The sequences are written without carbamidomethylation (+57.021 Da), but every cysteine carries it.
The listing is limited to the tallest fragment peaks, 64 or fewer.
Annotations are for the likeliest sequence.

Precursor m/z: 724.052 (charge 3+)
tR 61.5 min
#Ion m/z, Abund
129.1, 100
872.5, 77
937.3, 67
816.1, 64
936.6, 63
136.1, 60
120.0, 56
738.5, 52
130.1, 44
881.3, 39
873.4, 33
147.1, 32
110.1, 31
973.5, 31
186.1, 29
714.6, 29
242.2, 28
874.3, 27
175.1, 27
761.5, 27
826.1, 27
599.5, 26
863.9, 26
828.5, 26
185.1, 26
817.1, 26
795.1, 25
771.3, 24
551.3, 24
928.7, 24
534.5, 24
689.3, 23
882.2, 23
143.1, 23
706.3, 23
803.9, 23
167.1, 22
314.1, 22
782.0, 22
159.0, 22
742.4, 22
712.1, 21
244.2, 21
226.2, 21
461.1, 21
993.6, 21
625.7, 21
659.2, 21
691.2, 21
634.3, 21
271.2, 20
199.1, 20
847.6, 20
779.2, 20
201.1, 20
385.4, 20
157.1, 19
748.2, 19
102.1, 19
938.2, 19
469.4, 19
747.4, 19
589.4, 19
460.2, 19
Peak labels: y1 (175.1) | y4 (551.3) | y6 (771.3) | y8 (973.5) | y13++ (742.4) | y14++ (816.1) | y16++ (936.6) | b2 (129.1) | b3 (186.1) | b12++ (599.5) | y7 or y15++ (872.5) | imm. F (120.0) | imm. Y (136.1)
Putative peptide: GAGLQLFRPSGITTGYQTFR
Confidence: 0.99
Modified residues: none; Formula: C98H152N28O28; Calculated monoisotopic mass: 2169.1331 Da; Explained intensity: 32%

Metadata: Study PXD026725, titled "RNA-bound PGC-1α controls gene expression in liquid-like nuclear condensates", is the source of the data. Origin (species): Mus musculus. Proteins were subjected to digestion with trypsin. Fragment tolerance: 0.5 m/z.